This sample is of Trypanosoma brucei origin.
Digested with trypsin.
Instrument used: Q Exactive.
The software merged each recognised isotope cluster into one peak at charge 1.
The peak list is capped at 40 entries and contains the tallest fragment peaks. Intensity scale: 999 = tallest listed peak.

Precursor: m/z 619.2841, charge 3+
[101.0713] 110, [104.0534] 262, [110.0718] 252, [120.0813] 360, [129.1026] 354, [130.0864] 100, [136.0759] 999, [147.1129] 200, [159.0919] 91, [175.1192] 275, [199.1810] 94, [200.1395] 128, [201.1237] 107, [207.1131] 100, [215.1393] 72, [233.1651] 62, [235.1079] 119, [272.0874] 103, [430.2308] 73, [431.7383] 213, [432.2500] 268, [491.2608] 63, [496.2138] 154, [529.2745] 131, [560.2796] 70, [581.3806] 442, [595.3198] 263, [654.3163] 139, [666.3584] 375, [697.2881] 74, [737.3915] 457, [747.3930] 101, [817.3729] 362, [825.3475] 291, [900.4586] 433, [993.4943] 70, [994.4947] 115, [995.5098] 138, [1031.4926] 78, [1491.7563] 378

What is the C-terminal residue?
Arginine, written R.

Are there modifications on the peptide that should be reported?
No, nothing to report.

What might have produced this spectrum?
{"DHSGVSNQMYAAYAVSR": 0.99}

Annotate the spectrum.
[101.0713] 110 immonium Q, [104.0534] 262 immonium M, [110.0718] 252 immonium H, [120.0813] 360 n/a, [129.1026] 354 n/a, [130.0864] 100 n/a, [136.0759] 999 immonium Y, [147.1129] 200 n/a, [159.0919] 91 n/a, [175.1192] 275 y1, [199.1810] 94 n/a, [200.1395] 128 n/a, [201.1237] 107 n/a, [207.1131] 100 int YA-CO, [215.1393] 72 n/a, [233.1651] 62 n/a, [235.1079] 119 int YA, [272.0874] 103 n/a, [430.2308] 73 n/a, [431.7383] 213 n/a, [432.2500] 268 y4, [491.2608] 63 n/a, [496.2138] 154 b5, [529.2745] 131 n/a, [560.2796] 70 n/a, [581.3806] 442 n/a, [595.3198] 263 y5, [654.3163] 139 n/a, [666.3584] 375 y6, [697.2881] 74 b7, [737.3915] 457 y7, [747.3930] 101 n/a, [817.3729] 362 n/a, [825.3475] 291 b8, [900.4586] 433 y8, [993.4943] 70 n/a, [994.4947] 115 n/a, [995.5098] 138 n/a, [1031.4926] 78 y9, [1491.7563] 378 n/a